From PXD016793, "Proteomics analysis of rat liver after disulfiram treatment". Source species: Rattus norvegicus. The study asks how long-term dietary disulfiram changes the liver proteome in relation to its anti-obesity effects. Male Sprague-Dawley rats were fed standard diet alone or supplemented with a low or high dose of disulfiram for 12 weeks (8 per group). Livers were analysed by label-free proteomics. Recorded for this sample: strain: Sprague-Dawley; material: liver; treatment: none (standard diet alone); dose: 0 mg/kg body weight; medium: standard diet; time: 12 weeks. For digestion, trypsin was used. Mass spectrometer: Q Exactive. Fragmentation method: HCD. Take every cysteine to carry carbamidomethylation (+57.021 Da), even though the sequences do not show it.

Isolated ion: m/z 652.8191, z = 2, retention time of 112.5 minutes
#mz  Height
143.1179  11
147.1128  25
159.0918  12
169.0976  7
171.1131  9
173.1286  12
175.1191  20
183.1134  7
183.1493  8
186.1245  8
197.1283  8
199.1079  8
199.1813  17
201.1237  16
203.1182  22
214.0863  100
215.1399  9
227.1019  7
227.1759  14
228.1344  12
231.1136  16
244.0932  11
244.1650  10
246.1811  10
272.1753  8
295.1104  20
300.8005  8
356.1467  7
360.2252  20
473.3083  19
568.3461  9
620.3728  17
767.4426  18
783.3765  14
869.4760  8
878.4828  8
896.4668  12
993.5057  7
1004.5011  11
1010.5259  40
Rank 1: FM[+15.9949]NEFFLNVK
Match confidence: secure, 99%
Chemical formula: C62H89N13O16S
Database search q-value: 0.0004
Neutral mass: 1303.624 Da
Matched peaks:
ion	m/z
y(1)	147.1128
b(2)-CH4SO	231.1136
y(2)	246.1811
b(2)	295.1104
y(3)	360.2252
y(4)	473.3083
y(5)	620.3728
y(6)	767.4426
y(7)-H2O	878.4828
y(8)-NH3	993.5057
y(8)	1010.5259